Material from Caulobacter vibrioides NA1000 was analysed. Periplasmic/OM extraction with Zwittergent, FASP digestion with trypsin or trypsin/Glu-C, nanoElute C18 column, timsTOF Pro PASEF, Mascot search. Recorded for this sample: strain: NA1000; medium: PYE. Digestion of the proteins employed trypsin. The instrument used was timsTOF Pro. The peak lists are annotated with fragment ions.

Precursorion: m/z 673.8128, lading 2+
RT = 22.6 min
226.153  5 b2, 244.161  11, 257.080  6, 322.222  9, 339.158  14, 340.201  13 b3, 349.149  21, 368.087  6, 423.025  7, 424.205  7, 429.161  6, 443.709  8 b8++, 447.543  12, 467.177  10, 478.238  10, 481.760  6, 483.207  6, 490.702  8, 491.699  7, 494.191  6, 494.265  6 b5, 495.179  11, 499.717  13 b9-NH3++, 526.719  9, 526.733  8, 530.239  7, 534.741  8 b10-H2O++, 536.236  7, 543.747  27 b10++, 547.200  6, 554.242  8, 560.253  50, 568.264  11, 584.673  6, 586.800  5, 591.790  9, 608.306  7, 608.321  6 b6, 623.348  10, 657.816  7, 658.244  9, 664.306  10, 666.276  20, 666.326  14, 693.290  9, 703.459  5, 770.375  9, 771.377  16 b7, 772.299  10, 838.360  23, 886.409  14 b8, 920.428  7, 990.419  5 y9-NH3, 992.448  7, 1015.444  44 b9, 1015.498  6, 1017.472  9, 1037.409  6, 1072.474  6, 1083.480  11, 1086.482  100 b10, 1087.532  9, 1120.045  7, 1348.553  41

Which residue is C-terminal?
E, glutamate.

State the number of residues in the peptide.
The peptide is 12 residues long.

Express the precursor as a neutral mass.
With 1.00728 as the proton mass, (m/z − 1.00728) × 2 = 1345.611 Da.

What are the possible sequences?
1. KPNPGNYDEALE, 99%

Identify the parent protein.
Glucokinase (CCNA_02549, A0A0H3CAT2), residues 30 to 41.